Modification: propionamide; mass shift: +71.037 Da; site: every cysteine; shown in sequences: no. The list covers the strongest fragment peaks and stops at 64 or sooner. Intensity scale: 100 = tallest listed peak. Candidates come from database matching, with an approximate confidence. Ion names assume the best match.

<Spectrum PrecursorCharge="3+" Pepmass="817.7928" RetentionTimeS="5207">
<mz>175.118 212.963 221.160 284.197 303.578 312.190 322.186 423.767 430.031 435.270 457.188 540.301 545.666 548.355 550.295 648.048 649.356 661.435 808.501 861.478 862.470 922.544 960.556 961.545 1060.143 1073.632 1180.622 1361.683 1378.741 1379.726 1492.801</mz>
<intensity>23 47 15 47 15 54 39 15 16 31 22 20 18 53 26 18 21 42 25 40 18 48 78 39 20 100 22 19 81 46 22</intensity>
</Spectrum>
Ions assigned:
  175.118 y1 +R
  322.186 y2 +F
  435.270 y3 +L
  548.355 y4 +L
  661.435 y5 +L
  808.501 y6 +F
  922.544 y7 +N
  1180.622 y9 +EE
  1378.741 y11 +PT
  312.190 b3 +(fo)-IGI
  540.301 b5 +VE
  861.478 b8 +LAH
  960.556 b9 +V
  1073.632 b10 +L
  284.197 a3
  457.188 internal-PTEE
Proposed sequence: (fo)-IGIVELAHVLPTEENFLLLFR, 80%

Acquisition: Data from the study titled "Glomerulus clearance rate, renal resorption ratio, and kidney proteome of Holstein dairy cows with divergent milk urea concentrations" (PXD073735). Organism(s): Bos taurus. Recorded for this sample: strain: German Holstein; material: kidney cortex and medulla; medium: total mixed ration, 15% crude protein. Proteins were cut into peptides with trypsin. Note that the instrument was Q Exactive HF.